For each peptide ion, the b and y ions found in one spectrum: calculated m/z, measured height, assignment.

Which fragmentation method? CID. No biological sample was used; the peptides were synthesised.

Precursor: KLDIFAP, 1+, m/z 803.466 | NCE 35
242.186 1 b2
334.176 1 y3
357.213 2 b3
447.260 7 y4
470.297 5 b4
562.287 1 y5
617.366 16 b5
675.371 1 y6
688.403 100 b6

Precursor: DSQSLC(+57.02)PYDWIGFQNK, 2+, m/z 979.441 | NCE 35
331.125 1 b3
389.214 3 y3
418.157 3 b4
504.251 1 y8^2
531.241 5 b5
536.283 4 y4
593.304 31 y5
634.309 1 y10^2
691.272 19 b6
706.388 11 y6
714.324 5 y11^2
770.866 2 y12^2
788.324 3 b7
814.382 4 y13^2
878.412 9 y14^2
892.468 12 y7
921.928 5 y15^2
951.388 8 b8
1007.495 10 y8
1066.415 6 b9
1170.558 1 y9
1252.494 6 b10
1267.611 100 y10
1365.578 26 b11
1422.599 3 b12
1427.641 50 y11
1540.725 5 y12
1569.668 7 b13
1627.757 7 y13
1697.726 3 b14
1811.769 2 b15

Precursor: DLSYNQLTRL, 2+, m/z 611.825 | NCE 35
229.118 14 b2
288.203 23 y2
315.700 1 y5^2
316.150 8 b3
372.722 1 y6^2
389.251 27 y3
454.253 3 y7^2
479.214 4 b4
497.769 53 y8^2
502.335 18 y4
546.278 100 b9^2
554.311 3 y9^2
593.257 15 b5
630.393 13 y5
721.315 8 b6
744.436 45 y6
834.399 14 b7
907.500 22 y7
935.447 14 b8
994.532 41 y8
1091.548 5 b9
1107.616 1 y9

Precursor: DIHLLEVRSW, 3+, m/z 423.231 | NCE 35
205.097 8 y1
224.619 1 y3^2
229.118 8 b2
240.134 1 b4^2
274.153 31 y4^2
292.129 11 y2
296.676 27 b5^2
338.674 23 y5^2
361.198 71 b6^2
366.177 4 b3
395.216 5 y6^2
410.732 23 b7^2
448.230 49 y3
451.758 2 y7^2
479.261 18 b4
488.782 25 b8^2
520.288 62 y8^2
532.298 16 b9^2
547.299 100 y4
576.830 3 y9^2
592.345 42 b5
676.341 45 y5
721.388 26 b6
789.425 1 y6
820.456 1 b7
902.509 1 y7

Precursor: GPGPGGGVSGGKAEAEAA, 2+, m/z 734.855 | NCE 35
212.103 1 b3
290.135 1 y3
309.156 2 b4
361.172 2 y4
366.177 7 b5
402.198 1 y9^2
423.199 7 b6
445.714 1 y10^2
480.220 7 b7
490.214 6 y5
490.251 6 b13^2
495.249 1 y11^2
552.270 2 y13^2
554.773 15 b14^2
561.251 41 y6
579.289 32 b8
590.291 10 b15^2
629.307 34 y15^2
654.813 51 b16^2
657.818 26 y16^2
666.321 19 b9
689.346 6 y7
690.331 100 b17^2
706.344 13 y17^2
723.342 8 b10
746.368 4 y8
780.363 6 b11
803.389 16 y9
890.421 37 y10
908.458 19 b12
979.496 8 b13
989.490 7 y11
1046.511 10 y12
1103.533 8 y13
1108.538 18 b14
1160.554 2 y14
1179.575 3 b15
1257.607 2 y15
1308.618 3 b16
1314.628 6 y16
1379.655 1 b17

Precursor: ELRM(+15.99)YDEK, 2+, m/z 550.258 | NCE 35
273.639 1 b4^2
276.155 51 y2
399.235 1 b3
477.205 12 b7^2
485.737 31 y7^2
701.281 2 y5
709.334 2 b5
824.361 100 b6
857.382 4 y6
953.403 25 b7
970.466 2 y7

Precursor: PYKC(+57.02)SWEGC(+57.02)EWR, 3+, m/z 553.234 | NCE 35
175.119 3 y1
181.103 1 y2^2
195.113 1 b3^2
261.123 7 b2
275.128 1 b4^2
318.644 2 b5^2
325.639 3 y4^2
354.150 6 y5^2
361.198 46 y2
389.218 9 b3
411.684 6 b6^2
418.671 3 y6^2
476.205 21 b7^2
490.241 18 y3
504.716 6 b8^2
511.711 5 y7^2
584.731 4 b9^2
635.242 4 y9^2
636.281 6 b5
649.252 22 b10^2
650.271 19 y4
699.290 44 y10^2
707.293 100 y5
742.292 4 b11^2
780.822 50 y11^2
822.360 8 b6
836.336 33 y6
951.403 5 b7
1008.424 1 b8
1022.415 2 y7
1109.447 1 y8
1168.455 1 b9
1269.478 3 y9

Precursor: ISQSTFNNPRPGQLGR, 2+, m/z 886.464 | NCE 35
329.182 2 b3
345.224 5 y3
416.214 2 b4
440.759 4 y8^2
473.283 5 y4
497.781 11 y9^2
517.262 4 b5
530.305 6 y5
554.802 6 y10^2
573.289 2 b10^2
627.357 100 y6
628.336 31 y11^2
650.326 4 b12^2
664.330 4 b6
678.860 10 y12^2
714.355 10 b13^2
722.376 20 y13^2
778.373 12 b7
783.458 5 y7
786.406 17 y14^2
799.408 2 b15^2
829.922 6 y15^2
880.511 4 y8
892.416 3 b8
989.469 1 b9
994.554 6 y9
1108.597 2 y10
1145.570 47 b10
1242.623 1 b11
1255.665 2 y11
1299.644 4 b12
1427.703 10 b13
1540.787 1 b14
1571.804 1 y14
1597.808 18 b15